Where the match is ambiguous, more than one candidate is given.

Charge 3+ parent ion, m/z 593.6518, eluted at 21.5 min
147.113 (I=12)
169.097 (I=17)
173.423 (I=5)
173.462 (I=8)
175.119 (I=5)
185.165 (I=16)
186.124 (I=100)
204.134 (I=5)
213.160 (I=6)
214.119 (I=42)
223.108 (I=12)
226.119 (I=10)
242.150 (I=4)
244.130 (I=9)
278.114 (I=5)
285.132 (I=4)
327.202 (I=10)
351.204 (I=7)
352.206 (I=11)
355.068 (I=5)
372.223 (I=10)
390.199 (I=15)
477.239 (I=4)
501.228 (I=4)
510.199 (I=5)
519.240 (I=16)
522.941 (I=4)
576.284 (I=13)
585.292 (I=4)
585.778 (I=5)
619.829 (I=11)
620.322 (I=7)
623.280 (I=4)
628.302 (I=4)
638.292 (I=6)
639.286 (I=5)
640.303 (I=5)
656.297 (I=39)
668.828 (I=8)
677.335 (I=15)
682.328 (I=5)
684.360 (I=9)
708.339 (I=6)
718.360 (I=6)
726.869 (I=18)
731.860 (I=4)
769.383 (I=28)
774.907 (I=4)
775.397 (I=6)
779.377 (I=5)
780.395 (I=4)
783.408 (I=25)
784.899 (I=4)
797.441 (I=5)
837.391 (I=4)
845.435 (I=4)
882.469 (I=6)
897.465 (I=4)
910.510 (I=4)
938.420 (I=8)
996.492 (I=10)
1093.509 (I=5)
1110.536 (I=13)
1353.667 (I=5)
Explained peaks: 147.11 [y1], 185.17 [int. VI-CO], 186.12 [a2], 213.16 [int. VI], 214.12 [b2], 244.13 [int. DK], 327.20 [b3], 390.20 [y3], 501.23 [y4-H2O], 519.24 [y4], 619.83 [y10++], 638.29 [y5-H2O], 656.30 [y5], 668.83 [y11-NH3++], 677.34 [y11++], 718.36 [y12-NH3++], 726.87 [y12++], 769.38 [y6], 774.91 [y13-NH3++], 783.41 [y13++], 882.47 [y7], 897.47 [b8], 996.49 [y8], 1093.51 [y9-NH3], 1110.54 [y9], 1353.67 [y11]
Suggested sequence: NVIVDKNNIIHENEK (99%)
Molecular formula: C76H127N23O26
Mass error: +0.7 ppm
Explained intensity: 64%
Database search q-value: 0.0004
Protein: Glucose-1-phosphate adenylyltransferase, GlgD subunit (glgD, D5RDM0)
Residues: 341-355
Species: Fusobacterium nucleatum
Precursor neutral mass: 1777.934 Da
Order not fixed by the main ion series: N1-V2, N13-E14

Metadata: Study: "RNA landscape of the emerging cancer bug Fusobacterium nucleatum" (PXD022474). The origin of the sample is Fusobacterium nucleatum subsp. nucleatum ATCC 23726. Enzymatic digestion was performed using trypsin. The instrument was Orbitrap Fusion, and the fragmentation method was HCD.